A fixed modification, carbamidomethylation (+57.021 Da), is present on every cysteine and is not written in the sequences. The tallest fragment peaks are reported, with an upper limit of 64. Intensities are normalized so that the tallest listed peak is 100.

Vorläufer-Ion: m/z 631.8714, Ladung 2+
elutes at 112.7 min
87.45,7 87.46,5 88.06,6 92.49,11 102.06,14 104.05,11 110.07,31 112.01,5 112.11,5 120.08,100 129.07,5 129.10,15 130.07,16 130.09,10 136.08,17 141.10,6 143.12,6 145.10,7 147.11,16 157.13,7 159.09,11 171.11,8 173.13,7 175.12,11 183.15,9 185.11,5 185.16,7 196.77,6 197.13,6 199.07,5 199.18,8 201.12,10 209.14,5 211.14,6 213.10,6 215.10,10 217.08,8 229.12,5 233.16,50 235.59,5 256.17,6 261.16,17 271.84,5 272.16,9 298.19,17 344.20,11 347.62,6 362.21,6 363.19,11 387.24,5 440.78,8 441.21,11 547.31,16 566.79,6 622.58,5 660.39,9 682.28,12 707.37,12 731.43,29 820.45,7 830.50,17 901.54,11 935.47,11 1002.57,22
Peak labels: 102.06: imm E; 120.08: imm F; 129.10: y1-H2O; 130.09: y1-NH3; 143.12: internal-AV-CO; 147.11: y1; 171.11: internal-AV; 173.13: internal-LS-CO; 199.07: internal-SE-H2O; 201.12: internal-LS; 217.08: internal-SE; 233.16: a2; 256.17: internal-ALA; 261.16: b2; 272.16: internal-TAV; 344.20: b3-H2O; 362.21: b3; 363.19: y3; 547.31: y5; 660.39: y6; 731.43: y7; 830.50: y8; 901.54: y9; 1002.57: y10
What it could be:
* FLTAVALALSEK: 0.99
PTMs: none | Theoretical neutral mass: 1261.7282 Da | Mass error: +0.0 ppm | Explained intensity: 55% | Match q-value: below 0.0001

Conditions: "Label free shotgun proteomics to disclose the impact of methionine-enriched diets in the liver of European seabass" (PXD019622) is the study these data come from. Origin (species): Dicentrarchus labrax. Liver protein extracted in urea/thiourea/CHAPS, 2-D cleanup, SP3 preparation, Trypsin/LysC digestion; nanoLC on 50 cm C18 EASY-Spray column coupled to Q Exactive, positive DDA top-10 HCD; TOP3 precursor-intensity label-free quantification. Experimental condition: material: liver; time: 85 days of feeding. Protein digestion was performed with trypsin. Instrument of acquisition: Q Exactive.